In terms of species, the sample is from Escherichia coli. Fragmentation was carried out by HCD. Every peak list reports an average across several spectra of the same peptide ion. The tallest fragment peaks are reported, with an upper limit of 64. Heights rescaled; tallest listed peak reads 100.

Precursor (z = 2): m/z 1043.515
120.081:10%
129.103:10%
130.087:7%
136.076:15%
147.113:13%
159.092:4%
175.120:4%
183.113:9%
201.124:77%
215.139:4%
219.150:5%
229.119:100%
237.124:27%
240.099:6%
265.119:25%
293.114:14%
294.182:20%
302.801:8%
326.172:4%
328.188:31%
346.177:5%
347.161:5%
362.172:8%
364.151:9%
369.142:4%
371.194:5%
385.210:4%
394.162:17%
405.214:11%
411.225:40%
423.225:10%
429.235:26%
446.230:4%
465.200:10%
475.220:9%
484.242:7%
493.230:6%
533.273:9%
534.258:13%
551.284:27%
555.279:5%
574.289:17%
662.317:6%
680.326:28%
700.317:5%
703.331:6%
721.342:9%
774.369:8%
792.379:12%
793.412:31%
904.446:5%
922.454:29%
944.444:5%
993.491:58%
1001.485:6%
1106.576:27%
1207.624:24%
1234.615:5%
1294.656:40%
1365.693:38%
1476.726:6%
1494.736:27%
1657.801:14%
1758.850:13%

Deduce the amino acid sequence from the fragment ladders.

The neutral mass of the precursor (m/z 1043.515, 2+) is 2085.015 Da.

y-ion ladder, read starting at the C-terminus, from H2O plus a proton (19.018):
y1 147.113: +128.095 = K
y2 294.182: +147.069 = F
y3 423.225: +129.043 = E
y4 551.284: +128.059 = Q
y5 680.326: +129.042 = E
y6 793.412: +113.086 = L/I
y7 922.454: +129.042 = E
y8 993.491: +71.037 = A
y9 1106.576: +113.085 = L/I
y10 1207.624: +101.048 = T
y11 1294.656: +87.032 = S
y12 1365.693: +71.037 = A
y13 1494.736: +129.043 = E
y14 1657.801: +163.065 = Y
y15 1758.850: +101.049 = T
End of the y ladder to MH+: 327.17 = a gap, left open

Series: b; read from: N-terminus; start: a proton (1.007):
b2 229.119: +228.112 = possibly D + L/I, or E + V, or M + P
b3 328.188: +99.069 = V
b4 429.235: +101.047 = T
b6 721.342: +292.107 = possibly E + Y
b7 792.379: +71.037 = A

So far the sequence reads <228.112>VTYEASTLAELEQEFK, with masses in place of the unread parts. L is written for L/I.

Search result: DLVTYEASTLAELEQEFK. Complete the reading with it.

DL accounts for the 228.112 gap (calc. 228.111).
The peptide's calculated mass is 2085.015 Da.

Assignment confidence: 0.99
Peak assignments:
immonium F: 120.081
y1-H2O: 129.103
y1-NH3: 130.087
immonium Y: 136.076
y1: 147.113
a2: 201.124
int(TL): 215.139
b2: 229.119
int(TY-CO): 237.124
int(TY): 265.119
int(YE): 293.114
y2: 294.182
b3: 328.188
int(YEA): 364.151
int(LEQ): 371.194
int(TYE): 394.162
y3-H2O: 405.214
b4-H2O: 411.225
y3: 423.225
b4: 429.235
int(TYEA): 465.200
int(VTYE): 493.230
y4-H2O: 533.273
y4-NH3: 534.258
y4: 551.284
b5-H2O: 574.289
y5-H2O: 662.317
y5: 680.326
b6-H2O: 703.331
b6: 721.342
b7-H2O: 774.369
b7: 792.379
y6: 793.412
y7-H2O: 904.446
y7: 922.454
y8: 993.491
y9: 1106.576
y10: 1207.624
y11: 1294.656
y12: 1365.693
y13-H2O: 1476.726
y13: 1494.736
y14: 1657.801
y15: 1758.850